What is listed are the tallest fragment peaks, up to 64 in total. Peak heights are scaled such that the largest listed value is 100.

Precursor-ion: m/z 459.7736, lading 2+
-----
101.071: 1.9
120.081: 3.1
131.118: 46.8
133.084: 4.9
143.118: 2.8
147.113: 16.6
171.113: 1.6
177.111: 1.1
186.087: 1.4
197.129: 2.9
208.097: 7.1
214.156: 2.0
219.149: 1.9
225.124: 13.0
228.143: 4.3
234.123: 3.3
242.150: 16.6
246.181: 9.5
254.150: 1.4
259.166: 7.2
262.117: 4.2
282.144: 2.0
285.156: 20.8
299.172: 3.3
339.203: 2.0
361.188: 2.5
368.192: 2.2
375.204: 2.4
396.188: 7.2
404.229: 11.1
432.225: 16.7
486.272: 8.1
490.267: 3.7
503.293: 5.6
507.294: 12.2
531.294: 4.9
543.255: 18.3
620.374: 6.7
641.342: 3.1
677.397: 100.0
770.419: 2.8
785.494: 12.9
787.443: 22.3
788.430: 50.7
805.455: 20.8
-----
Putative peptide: LQGLNFVK (firm)
Modified residues: none; Elemental formula: C43H71N11O11; Monoisotopic mass: 917.5335 Da; Precursor error: -0.9 ppm; Matched intensity: 65%; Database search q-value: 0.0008; Precursor neutral mass: 917.533 Da; Stretches of unproven order: N5-F6
Assignments:
-----
101.071: 1.9 Q immonium
120.081: 3.1 F immonium
131.118: 46.8 n/a
133.084: 4.9 n/a
143.118: 2.8 internal GL-CO
147.113: 16.6 y1+
171.113: 1.6 internal GL
177.111: 1.1 n/a
186.087: 1.4 internal QG
197.129: 2.9 n/a
208.097: 7.1 n/a
214.156: 2.0 a2+
219.149: 1.9 n/a
225.124: 13.0 b2-NH3+
228.143: 4.3 n/a
234.123: 3.3 internal NF-CO
242.150: 16.6 b2+
246.181: 9.5 y2+
254.150: 1.4 y4++
259.166: 7.2 n/a
262.117: 4.2 internal NF
282.144: 2.0 b3-NH3+
285.156: 20.8 internal GLN
299.172: 3.3 b3+
339.203: 2.0 y6++
361.188: 2.5 internal NFV
368.192: 2.2 n/a
375.204: 2.4 internal LNF
396.188: 7.2 n/a
404.229: 11.1 n/a
432.225: 16.7 internal GLNF
486.272: 8.1 n/a
490.267: 3.7 y4-NH3+
503.293: 5.6 n/a
507.294: 12.2 y4+
531.294: 4.9 n/a
543.255: 18.3 n/a
620.374: 6.7 y5+
641.342: 3.1 n/a
677.397: 100.0 y6+
770.419: 2.8 n/a
785.494: 12.9 n/a
787.443: 22.3 n/a
788.430: 50.7 y7-NH3+
805.455: 20.8 y7+
-----

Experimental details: Enzymatic digestion was performed using trypsin.